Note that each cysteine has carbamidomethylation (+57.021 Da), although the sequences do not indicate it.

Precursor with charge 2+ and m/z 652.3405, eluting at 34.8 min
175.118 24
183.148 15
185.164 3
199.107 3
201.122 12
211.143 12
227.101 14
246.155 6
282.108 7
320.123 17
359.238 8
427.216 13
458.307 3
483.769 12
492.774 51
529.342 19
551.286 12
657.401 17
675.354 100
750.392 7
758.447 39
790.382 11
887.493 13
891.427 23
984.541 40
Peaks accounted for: 175.118 y1, 199.107 int(PE-CO), 227.101 int(PE), 246.155 y2, 320.123 b3, 359.238 y3, 458.307 y4, 483.769 y9-H2O(2+), 492.774 y9(2+), 529.342 y5, 657.401 y6, 758.447 y7, 887.493 y8, 984.541 y9
Call: FGDPETQAVLAR
Match confidence: 0.90
Formula: C57H90N16O19
Calculated monoisotopic mass: 1302.6568 Da
Mass error: +7.4 ppm
Matched intensity: 55%
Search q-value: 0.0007
Precursor neutral mass: 1302.666 Da

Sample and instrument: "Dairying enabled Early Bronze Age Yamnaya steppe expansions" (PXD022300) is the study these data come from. Experimental condition: organism: Homo sapiens; material: dental calculus (ancient). Digested with trypsin. Mass spectrometer: Q Exactive HF.